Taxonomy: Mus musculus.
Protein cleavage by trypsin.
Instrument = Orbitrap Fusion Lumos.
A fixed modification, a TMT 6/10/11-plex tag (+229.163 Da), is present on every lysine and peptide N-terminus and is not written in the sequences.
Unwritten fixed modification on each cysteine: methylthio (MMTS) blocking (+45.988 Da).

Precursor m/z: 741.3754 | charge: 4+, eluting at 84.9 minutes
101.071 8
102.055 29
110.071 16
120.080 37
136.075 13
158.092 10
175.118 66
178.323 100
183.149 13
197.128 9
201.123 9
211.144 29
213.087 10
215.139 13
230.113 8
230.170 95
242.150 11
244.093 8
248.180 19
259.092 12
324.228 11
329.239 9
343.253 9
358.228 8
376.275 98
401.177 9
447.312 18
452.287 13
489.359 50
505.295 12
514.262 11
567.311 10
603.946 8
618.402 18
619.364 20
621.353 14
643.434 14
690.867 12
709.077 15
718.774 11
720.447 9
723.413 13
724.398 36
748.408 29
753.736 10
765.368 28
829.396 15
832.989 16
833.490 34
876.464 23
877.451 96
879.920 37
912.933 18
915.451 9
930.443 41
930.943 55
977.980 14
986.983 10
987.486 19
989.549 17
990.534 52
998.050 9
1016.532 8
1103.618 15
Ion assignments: none made
Interpretation: no reliable match
Measured neutral mass: 2961.472 Da